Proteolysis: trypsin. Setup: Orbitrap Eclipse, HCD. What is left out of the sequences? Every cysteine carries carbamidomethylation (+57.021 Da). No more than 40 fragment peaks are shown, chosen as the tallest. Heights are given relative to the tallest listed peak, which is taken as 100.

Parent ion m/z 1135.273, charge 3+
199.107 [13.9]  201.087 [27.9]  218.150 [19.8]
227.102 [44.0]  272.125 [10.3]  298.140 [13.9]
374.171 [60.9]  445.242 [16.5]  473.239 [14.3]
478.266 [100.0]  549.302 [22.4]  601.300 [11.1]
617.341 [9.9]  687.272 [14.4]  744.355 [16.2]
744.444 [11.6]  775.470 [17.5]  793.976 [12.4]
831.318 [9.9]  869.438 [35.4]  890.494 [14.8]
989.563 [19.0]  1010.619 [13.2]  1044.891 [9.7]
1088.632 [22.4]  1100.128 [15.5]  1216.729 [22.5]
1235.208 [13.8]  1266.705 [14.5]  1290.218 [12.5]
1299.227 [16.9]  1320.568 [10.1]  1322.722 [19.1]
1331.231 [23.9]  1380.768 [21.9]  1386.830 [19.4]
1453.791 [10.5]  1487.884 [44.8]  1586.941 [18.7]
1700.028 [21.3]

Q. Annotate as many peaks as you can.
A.
m/z 199.107: int. PE-CO
m/z 201.087: b2
m/z 218.150: y2
m/z 227.102: int. PE
m/z 272.125: b3
m/z 298.140: int. EAP
m/z 374.171: int. PEF
m/z 445.242: int. LAPY
m/z 473.239: int. PEFV
m/z 478.266: y4
m/z 549.302: y5
m/z 601.300: int. PEFVQ
m/z 744.355: b7
m/z 744.444: y14++
m/z 775.470: y7
m/z 793.976: y15++
m/z 890.494: y8
m/z 989.563: y9
m/z 1088.632: y10
m/z 1100.128: y20++
m/z 1216.729: y11
m/z 1266.705: y23++
m/z 1386.830: y13
m/z 1453.791: y26++
m/z 1487.884: y14
m/z 1586.941: y15
m/z 1700.028: y16

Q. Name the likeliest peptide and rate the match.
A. AEAPEFVQM[Oxidation]SVEQEILVTGIKVVDLLAPYAK
How sure: near certain, 99%
Other possibilities: none close

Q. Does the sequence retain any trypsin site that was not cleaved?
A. 1 missed, following K21.

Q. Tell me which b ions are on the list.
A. b2, b3 and b7.